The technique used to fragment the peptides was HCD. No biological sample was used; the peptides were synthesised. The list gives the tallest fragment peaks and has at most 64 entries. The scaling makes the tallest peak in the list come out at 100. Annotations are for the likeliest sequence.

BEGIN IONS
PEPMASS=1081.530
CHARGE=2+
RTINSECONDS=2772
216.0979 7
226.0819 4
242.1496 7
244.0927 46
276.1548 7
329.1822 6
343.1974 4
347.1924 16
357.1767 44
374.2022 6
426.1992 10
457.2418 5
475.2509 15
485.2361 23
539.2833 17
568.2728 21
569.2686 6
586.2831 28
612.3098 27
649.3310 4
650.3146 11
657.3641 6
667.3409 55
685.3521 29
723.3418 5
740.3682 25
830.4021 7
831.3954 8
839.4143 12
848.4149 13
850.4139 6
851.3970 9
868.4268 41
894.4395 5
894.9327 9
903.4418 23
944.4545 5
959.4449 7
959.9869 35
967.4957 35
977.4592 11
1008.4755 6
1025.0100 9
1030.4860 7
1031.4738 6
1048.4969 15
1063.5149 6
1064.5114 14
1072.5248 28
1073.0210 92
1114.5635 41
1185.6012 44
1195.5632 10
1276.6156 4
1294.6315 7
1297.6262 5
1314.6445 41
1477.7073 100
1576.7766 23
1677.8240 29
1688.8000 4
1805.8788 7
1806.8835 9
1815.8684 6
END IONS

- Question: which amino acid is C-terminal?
  Lysine, K.

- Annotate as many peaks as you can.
  y2	276.1548
y3	347.1924
y4	475.2509
y5	612.3098
y6	740.3682
y7	868.4268
y8	967.4957
y9	1114.5635
y10	1185.6012
y11	1314.6445
y12	1477.7073
y13	1576.7766
y14	1677.8240
y14(2+)	839.4143
y15	1805.8788
y15(2+)	903.4418
y16(2+)	959.9869
b2	244.0927
b3	357.1767
b4	485.2361
b5	586.2831
b6	685.3521
b7	848.4149
b8	977.4592
b9	1048.4969
b10	1195.5632
b11	1294.6315
b15	1815.8684
b17(2+)	1008.4755
y4-18	457.2418
y6-17	723.3418
y7-18	850.4139
y7-17	851.3970
y11-17	1297.6262
y15-18(2+)	894.4395
y15-17(2+)	894.9327
b2-18	226.0819
b5-18	568.2728
b6-18	667.3409
b7-18	830.4021
b7-17	831.3954
b8-18	959.4449
b9-18	1030.4860
b9-17	1031.4738
b11-18	1276.6156
a2	216.0979
a3	329.1822
prec-18(2+)	1072.5248
prec-17(2+)	1073.0210
internal-LQ	242.1496
internal-LQT	343.1974
y15 M+1	1806.8835

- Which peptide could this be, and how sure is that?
  1. NELQTVYEAFVQQHQAEK | very high, 99%

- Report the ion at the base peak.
  What appears at m/z 1477.7073 is y12, namely the last 12 residues (YEAFVQQHQAEK), charge 1+.

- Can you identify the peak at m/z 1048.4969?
  The ion b9 accounts for m/z 1048.4969: the first 9 residues (NELQTVYEA), charge 1+.

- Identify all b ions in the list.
  b2, b3, b4, b5, b6, b7, b8, b9, b10, b11, b15 and b17.